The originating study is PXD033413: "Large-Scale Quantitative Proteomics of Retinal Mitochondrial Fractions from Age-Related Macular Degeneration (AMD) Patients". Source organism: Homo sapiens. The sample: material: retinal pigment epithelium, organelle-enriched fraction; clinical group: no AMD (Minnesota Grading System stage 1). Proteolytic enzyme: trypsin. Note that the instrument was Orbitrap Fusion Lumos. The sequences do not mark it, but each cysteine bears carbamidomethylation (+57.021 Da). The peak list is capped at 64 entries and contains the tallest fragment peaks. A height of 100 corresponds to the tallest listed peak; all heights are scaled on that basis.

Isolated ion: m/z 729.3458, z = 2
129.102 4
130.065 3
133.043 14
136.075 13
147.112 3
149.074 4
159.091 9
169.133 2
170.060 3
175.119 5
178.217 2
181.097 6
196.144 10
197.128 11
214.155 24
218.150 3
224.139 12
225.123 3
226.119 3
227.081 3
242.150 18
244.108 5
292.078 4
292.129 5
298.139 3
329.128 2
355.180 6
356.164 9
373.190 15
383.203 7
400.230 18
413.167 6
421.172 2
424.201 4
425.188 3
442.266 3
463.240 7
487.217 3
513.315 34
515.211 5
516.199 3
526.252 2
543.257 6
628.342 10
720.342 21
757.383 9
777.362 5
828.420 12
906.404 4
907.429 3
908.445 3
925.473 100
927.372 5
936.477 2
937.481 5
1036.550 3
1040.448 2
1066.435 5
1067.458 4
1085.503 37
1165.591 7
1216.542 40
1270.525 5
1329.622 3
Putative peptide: QLMCPAEDLPQR (0.99)
PTMs: only the fixed ones
Formula: C60H100N18O20S2
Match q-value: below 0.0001
Source protein: Sodium- and chloride-dependent GABA transporter 2 (SLC6A13, Q9NSD5)
Organism: Homo sapiens
Order not fixed by the main ion series: P10-Q11
Marked peaks:
925.473 → y(8)
1216.542 → y(10)
1085.503 → y(9)
513.315 → y(4)
214.155 → a(2)
720.342 → parent-H2O^2+
242.150 → b(2)
400.230 → y(3)
373.190 → b(3)
133.043 → Imm-C(cam)
224.139 → b(2)-H2O
828.420 → y(7)
628.342 → y(5)
757.383 → y(6)
356.164 → b(3)-NH3
463.240 → y(8)^2+
383.203 → y(3)-NH3
543.257 → y(9)^2+
413.167 → int. PAED
355.180 → b(3)-H2O
175.119 → y(1)
515.211 → b(4)-H2O
927.372 → b(8)-H2O
292.078 → int. MC
908.445 → y(8)-NH3
298.139 → int. PAE
226.119 → int. PQ
516.199 → b(4)-NH3
1329.622 → y(11)
225.123 → b(2)-NH3
1040.448 → b(9)-H2O
526.252 → int. PAEDL
329.128 → int. CPA
Probably co-isolated: WGFCETEEEAAK, 2+, precursor 728.80. Ions: y(1) 147.112, y(2) 218.150, b(2) 244.108, y(7) 777.362, y(8) 906.404, y(9) 1066.435, y(11) 1270.525